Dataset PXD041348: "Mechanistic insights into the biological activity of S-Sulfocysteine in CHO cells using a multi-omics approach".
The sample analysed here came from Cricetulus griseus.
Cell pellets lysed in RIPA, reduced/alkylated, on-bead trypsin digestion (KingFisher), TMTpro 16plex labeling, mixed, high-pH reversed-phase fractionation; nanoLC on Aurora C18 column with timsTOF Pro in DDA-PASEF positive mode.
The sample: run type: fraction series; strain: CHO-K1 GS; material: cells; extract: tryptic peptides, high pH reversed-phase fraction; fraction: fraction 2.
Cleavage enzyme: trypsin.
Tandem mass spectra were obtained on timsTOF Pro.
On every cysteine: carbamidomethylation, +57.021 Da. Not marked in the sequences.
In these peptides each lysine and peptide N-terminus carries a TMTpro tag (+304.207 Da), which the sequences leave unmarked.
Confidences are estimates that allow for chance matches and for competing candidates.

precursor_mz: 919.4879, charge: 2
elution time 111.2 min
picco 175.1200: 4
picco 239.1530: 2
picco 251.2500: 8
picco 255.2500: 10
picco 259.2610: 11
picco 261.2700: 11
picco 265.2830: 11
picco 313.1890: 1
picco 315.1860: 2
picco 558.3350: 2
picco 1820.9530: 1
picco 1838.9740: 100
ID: AASGFNAIEDAQALR
Estimated probability: 0.60
Labelled peaks: {"175.1200": "y1", "558.3350": "y5"}